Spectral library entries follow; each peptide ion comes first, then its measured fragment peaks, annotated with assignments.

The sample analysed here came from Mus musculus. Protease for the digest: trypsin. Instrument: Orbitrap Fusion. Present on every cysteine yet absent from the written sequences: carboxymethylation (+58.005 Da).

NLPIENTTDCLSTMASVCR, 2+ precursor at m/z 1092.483
183.150, 26 = int(LP-28) | 200.141, 27 = a2
211.145, 16 = int(LP) | 218.224, 11
266.966, 10 | 325.190, 20 = b3
326.048, 11 | 340.190, 29 = int(PIE)
341.221, 23 | 382.129, 10
469.706, 12 | 481.839, 19
522.241, 26 = y4 | 537.345, 11
576.826, 11 | 593.276, 18 = y5
706.849, 12 | 724.332, 15 = y6
753.366, 12 | 771.347, 16
807.444, 12 | 825.370, 15 = y7
912.401, 34 = y8 | 961.431, 15
970.421, 24 = y17-17^2 | 978.932, 100 = y17^2
1015.851, 21 | 1186.493, 25 = y10
1187.511, 17 | 1301.519, 24 = y11
1402.580, 32 = y12 | 1477.709, 14
1614.908, 15 | 1617.664, 21 = y14
1647.931, 23 | 1746.690, 21 = y15
1747.715, 13 | 1748.693, 21
ID confidence: very high

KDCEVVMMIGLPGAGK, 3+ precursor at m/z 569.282
141.102, 1 | 143.118, 1
147.113, 1 = y1 | 155.082, 2 = int(PG)
186.124, 2 = y2-18 | 187.090, 2
204.135, 5 = y2 | 212.104, 2
215.126, 4 = y5^2 | 217.137, 6
226.119, 7 = b2-18 | 235.094, 2 = int(MM-28)
244.130, 3 = b2 | 263.090, 3 = int(MM)
272.176, 2 | 275.173, 5 = y3
283.141, 7 = int(PGAG) | 291.065, 2 = int(CE)
301.152, 6 | 332.195, 5 = y4
343.200, 2 | 356.723, 2 = y8^2
368.231, 2 | 375.171, 3
390.134, 3 = int(CEV) | 396.227, 4
406.094, 3 = int(DCE) | 411.237, 13
429.248, 100 = y5 | 432.187, 2 = b7^2
489.202, 2 = int(CEVV) | 505.163, 4 = int(DCEV)
516.179, 2 = b4-18 | 524.323, 2
525.792, 2 | 534.191, 5 = b4
542.334, 10 = y6 | 599.355, 71 = y7
604.232, 2 | 605.263, 4 = a5
615.249, 3 = b5-18 | 633.259, 21 = b5
665.233, 1 | 666.326, 2
704.332, 5 = a6 | 712.440, 30 = y8
714.316, 3 = b6-18 | 732.329, 44 = b6
738.430, 2 | 764.300, 7
770.345, 2 | 787.372, 3
835.374, 4 = a7 | 843.481, 13 = y9
845.358, 3 = b7-18 | 863.369, 52 = b7
895.346, 4 | 901.380, 2
918.412, 2 | 966.415, 2 = a8
974.523, 3 = y10 | 976.403, 2 = b8-18
994.411, 29 = b8 | 1164.520, 4 = b10
ID confidence: very high

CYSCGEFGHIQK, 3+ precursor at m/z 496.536
129.103, 24 = y1-18 | 130.087, 12 = y1-17
134.027, 29 = a1 | 136.076, 37 = imm Y
147.113, 24 = y1 | 159.077, 6
159.092, 6 | 175.119, 10
185.166, 10 | 187.072, 7
187.108, 8 | 195.088, 6
197.129, 24 | 214.083, 10
215.140, 44 | 221.060, 40
225.124, 9 | 233.166, 16
243.136, 21 | 249.055, 14
252.070, 9 | 253.131, 21
257.162, 8 = y2-18 | 258.147, 11 = y2-17
268.167, 7 | 275.173, 8 = y2
279.081, 24 | 296.199, 8
297.092, 100 = a2 | 308.129, 66
308.170, 6 | 324.194, 10
325.088, 8 = b2 | 342.159, 7 = int(FGH)
348.089, 7 = int(CGE) | 365.208, 7 = y6^2
388.258, 14 = y3 | 390.207, 6
421.698, 6 | 423.158, 31
444.754, 12 | 458.245, 8 = y8^2
485.286, 12 | 525.320, 8 = y4
528.225, 8 | 538.186, 41
538.750, 13 = y9^2 | 582.342, 23 = y5
583.329, 6 | 604.336, 9
636.354, 8 | 640.385, 6
641.312, 10 | 651.272, 54
695.364, 7 | 707.386, 8
715.375, 6 | 729.411, 31 = y6
733.379, 21 | 750.340, 26
769.371, 6 | 858.450, 6 = y7
880.446, 20 | 915.475, 34 = y8
ID confidence: very high

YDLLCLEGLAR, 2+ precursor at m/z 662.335
120.081, 11 | 129.103, 4
131.014, 2 | 136.076, 23 = imm Y
147.113, 4 | 173.128, 4
173.471, 14 | 175.120, 10 = y1
190.229, 3 | 199.181, 10 = int(LL-28)
199.776, 3 | 201.124, 4
202.795, 3 | 227.176, 4 = int(LL)
233.093, 5 | 246.157, 4 = y2
251.104, 12 = a2 | 270.148, 4
279.099, 38 = b2 | 349.298, 3
392.184, 27 = b3 | 416.265, 23 = y4
481.478, 3 | 496.693, 3
545.309, 18 = y5 | 658.395, 25 = y6
658.741, 3 | 754.321, 4
789.358, 4 | 819.408, 100 = y7
932.491, 52 = y8 | 938.817, 6
1019.452, 8 | 1020.470, 5
1045.577, 24 = y9 | 1160.600, 9 = y10
ID confidence: very high

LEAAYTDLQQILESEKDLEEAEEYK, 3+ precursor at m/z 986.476
197.128, 7 | 215.140, 65 = a2
236.095, 7 | 243.136, 100 = b2
272.126, 11 = int(EAA) | 306.148, 10 = int(AAY)
310.178, 26 = y2 | 314.173, 78 = b3
385.211, 30 = b4 | 407.195, 8 = int(AAYT)
481.175, 7 | 481.381, 8
481.448, 9 | 520.280, 8
522.211, 8 | 568.272, 12 = y4
579.522, 8 | 639.303, 14 = y5
641.681, 9 | 735.346, 9 = y12^2
768.340, 15 = y6 | 799.866, 17 = y13^2
856.403, 12 = y14^2 | 897.392, 14 = y7
913.450, 11 | 968.463, 15 = y16-17^2
976.990, 18 = y16^2 | 977.476, 17
978.008, 7 | 1010.478, 13 = y8
1032.010, 9 = y17-18^2 | 1032.496, 23 = y17-17^2
1041.003, 23 = y17^2 | 1082.936, 9
1097.551, 28 = y18^2 | 1125.516, 15 = y9
1155.063, 46 = y19^2 | 1156.548, 12
1196.586, 11 = y20-18^2 | 1205.588, 98 = y20^2
1236.587, 8 = y10-17 | 1253.596, 20 = y10
1278.104, 10 = y21-18^2 | 1287.121, 100 = y21^2
1322.636, 47 = y22^2 | 1349.646, 16 = y23-17^2
1358.158, 64 = y23^2 | 1413.693, 10 = y24-18^2
1414.669, 12 | 1422.708, 11
1423.703, 12 | 1469.671, 28 = y12
1598.731, 22 = y13 | 1711.810, 25 = y14
1713.823, 12 | 1824.901, 13 = y15
ID confidence: very high